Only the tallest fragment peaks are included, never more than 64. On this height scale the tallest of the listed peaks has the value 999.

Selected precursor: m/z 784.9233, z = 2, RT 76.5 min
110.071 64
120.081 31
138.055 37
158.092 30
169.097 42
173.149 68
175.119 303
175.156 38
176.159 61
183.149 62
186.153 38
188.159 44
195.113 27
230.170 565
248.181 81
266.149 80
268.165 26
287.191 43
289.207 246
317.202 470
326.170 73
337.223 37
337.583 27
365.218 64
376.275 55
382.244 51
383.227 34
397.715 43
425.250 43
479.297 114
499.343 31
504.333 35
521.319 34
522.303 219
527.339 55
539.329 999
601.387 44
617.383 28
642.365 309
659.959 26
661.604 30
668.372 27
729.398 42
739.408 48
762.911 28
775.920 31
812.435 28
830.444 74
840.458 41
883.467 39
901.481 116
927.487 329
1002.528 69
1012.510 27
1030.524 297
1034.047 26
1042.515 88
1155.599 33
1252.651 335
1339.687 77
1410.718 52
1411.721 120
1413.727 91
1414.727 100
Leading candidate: [+229.1629]-SPLDSTAEPPAVR
Chance of being right: 99%
Lower-ranked matches: nothing close
Molecular formula: C65[13C]4H114N17[15N]O23; Explained intensity: 76%; Bond coverage: 9 of 12; Organism: Mus musculus; Stretches of unproven order: P9-V12
Peaks accounted for:
539.329 → y(5)
230.170 → intact tag
317.202 → b(1)
1252.651 → y(12)
927.487 → y(9)
642.365 → b(4)
175.119 → y(1)
1030.524 → b(8)
289.207 → a(1)
522.303 → y(5)-NH3
901.481 → b(7)
1042.515 → y(10)
266.149 → int(PPA)
830.444 → b(6)
326.170 → int(PLD)
1002.528 → a(8)
365.218 → int(PPAV)
527.339 → b(3)
739.408 → y(7)
425.250 → y(4)-NH3
729.398 → b(5)
169.097 → int(PA)
840.458 → y(8)
883.467 → b(7)-H2O
1155.599 → y(11)
499.343 → a(3)
775.920 → prec-H2O^2+
158.092 → y(1)-NH3
812.435 → b(6)-H2O
195.113 → int(PP)
668.372 → y(6)
1012.510 → b(8)-H2O
268.165 → int(PAV)

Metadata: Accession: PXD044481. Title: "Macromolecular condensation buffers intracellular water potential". Sample origin: Mus musculus. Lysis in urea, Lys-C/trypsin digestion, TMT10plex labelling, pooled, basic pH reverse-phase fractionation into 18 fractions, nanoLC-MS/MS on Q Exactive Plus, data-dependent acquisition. The digest was prepared with trypsin. Fragmented by HCD.